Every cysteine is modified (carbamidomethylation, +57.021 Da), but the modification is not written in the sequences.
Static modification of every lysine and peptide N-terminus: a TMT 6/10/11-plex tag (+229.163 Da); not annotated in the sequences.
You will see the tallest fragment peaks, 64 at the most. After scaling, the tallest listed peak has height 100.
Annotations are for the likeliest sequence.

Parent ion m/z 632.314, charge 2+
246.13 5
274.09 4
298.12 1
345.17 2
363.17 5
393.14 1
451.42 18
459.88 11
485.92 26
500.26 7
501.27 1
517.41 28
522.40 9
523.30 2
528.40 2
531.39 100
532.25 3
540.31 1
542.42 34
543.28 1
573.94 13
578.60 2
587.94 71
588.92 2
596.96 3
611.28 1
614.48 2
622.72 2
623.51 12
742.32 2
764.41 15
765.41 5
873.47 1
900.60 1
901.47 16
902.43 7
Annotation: 363.17 = y3 +CLA | 500.26 = y4 +H | 522.40 = b2 +YE | 764.41 = b4 +IE | 901.47 = b5 +H | 451.42 = b5²⁺ | 531.39 = b6²⁺ +C | 587.94 = b7²⁺ +L | 623.51 = precursor-H2O²⁺ | 501.27 = y4 isotope | 523.30 = b2 isotope | 765.41 = b4 isotope | 902.43 = b5 isotope
Peptide call: YEIEHCLA
Est. probability: 0.99
Source protein: Alpha-2-macroglobulin (A2M, Q7SIH1)
Location: 558-565
Measured neutral mass: 1262.613 Da
Termini: one end was not made by the enzyme
Residues the ladder does not order: Y1-E2, I3-E4

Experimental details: The sample was prepared from Homo sapiens. Sample details: strain: SK-N-SH; material: cells; extract: streptavidin enrichment of probe-labelled proteins, tryptic peptides; fraction: fraction 2. The peptides result from digestion with trypsin. Setup: Orbitrap Fusion, CID. MS2 resolution: low (0.5 m/z tolerance).